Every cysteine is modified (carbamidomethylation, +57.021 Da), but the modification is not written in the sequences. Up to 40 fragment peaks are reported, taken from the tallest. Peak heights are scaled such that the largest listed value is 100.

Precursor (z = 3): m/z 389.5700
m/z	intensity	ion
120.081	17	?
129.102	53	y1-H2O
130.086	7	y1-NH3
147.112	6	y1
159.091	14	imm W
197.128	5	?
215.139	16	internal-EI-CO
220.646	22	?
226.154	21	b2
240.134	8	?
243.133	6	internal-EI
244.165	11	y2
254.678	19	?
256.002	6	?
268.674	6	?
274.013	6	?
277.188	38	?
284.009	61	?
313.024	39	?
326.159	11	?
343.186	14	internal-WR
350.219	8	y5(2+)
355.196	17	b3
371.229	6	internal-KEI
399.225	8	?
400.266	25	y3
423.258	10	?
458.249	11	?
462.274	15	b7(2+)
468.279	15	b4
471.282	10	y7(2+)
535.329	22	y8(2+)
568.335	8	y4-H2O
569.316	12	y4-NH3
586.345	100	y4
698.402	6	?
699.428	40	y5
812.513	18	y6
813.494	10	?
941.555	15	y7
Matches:
1) PKEILWRPK	fairly high
Calculated mass: 1165.6972 Da
Precursor error: -7.7 ppm
Matched intensity: 62%
Protein: Asparagine synthetase [glutamine-hydrolyzing] (ASNS, P08243)
Neutral mass: 1165.688 Da
Order not shown by the fragments: none

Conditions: The biological source of the sample is Homo sapiens. How were the ions fragmented? By HCD.